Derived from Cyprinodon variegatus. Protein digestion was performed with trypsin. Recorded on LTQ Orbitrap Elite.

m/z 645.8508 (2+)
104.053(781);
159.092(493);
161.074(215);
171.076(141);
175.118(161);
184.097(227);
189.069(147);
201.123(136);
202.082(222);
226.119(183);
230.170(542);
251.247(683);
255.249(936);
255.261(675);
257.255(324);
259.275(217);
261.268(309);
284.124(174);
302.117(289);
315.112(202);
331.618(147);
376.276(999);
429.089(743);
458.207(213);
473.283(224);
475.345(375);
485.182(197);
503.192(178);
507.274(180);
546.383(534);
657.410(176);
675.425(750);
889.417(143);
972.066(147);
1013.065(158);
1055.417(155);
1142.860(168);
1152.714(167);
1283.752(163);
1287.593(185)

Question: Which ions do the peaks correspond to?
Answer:
104.05,Imm-M
171.08,b2
230.17,cleaved tag
302.12,b3
376.28,y1
475.35,y2
485.18,b5-H2O
503.19,b5
546.38,y3
657.41,y4-H2O
675.43,y4

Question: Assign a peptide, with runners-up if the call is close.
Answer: [Acetyl]-AGMNSLEAVK[TMT6plex], probability 99%

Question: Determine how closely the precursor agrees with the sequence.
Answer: Theoretical m/z = 645.8499, thus error = +1.4 ppm.

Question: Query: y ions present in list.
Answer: y1, y2, y3 and y4.

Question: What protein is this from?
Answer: Tropomyosin 4a (A0A3Q2C9B2), residues 2 to 11.

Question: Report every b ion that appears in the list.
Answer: b2, b3 and b5.